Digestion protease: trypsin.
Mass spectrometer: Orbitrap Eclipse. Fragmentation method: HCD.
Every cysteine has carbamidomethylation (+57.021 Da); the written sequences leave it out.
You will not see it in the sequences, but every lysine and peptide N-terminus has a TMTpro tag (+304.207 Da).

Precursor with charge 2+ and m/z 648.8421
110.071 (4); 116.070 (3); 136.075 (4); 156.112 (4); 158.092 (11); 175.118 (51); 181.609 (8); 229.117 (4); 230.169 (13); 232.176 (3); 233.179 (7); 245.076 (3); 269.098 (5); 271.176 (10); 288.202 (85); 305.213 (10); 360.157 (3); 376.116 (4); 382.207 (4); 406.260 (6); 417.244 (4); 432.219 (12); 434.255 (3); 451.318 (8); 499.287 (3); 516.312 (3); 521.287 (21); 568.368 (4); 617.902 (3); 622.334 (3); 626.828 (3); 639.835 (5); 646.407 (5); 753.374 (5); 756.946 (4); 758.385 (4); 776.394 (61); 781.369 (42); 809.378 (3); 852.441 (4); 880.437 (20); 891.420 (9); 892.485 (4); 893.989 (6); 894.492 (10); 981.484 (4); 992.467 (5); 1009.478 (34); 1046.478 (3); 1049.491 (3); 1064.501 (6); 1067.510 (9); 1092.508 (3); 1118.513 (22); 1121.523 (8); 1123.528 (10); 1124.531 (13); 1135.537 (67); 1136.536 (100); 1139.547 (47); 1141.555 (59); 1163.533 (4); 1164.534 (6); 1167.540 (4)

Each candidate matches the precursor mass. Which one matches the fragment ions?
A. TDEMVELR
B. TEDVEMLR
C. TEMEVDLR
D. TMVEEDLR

The answer is A, TDEMVELR. A count of matched b and y ions gives 11 for A, 5 for B, 5 for C and 5 for D.

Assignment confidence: firm, 99%
Fragment annotation: 158.092 -> y1-NH3, 175.118 -> y1, 229.117 -> int VE, 245.076 -> int DE, 271.176 -> y2-NH3, 288.202 -> y2, 305.213 -> tag ion, 360.157 -> int EMV, 376.116 -> int DEM, 406.260 -> b1, 417.244 -> y3, 499.287 -> y4-NH3, 516.312 -> y4, 521.287 -> b2, 622.334 -> a3, 639.835 -> precursor-H2O^2, 753.374 -> a4, 758.385 -> y6-H2O, 776.394 -> y6, 781.369 -> b4, 852.441 -> a5, 880.437 -> b5, 891.420 -> y7, 981.484 -> a6, 1009.478 -> b6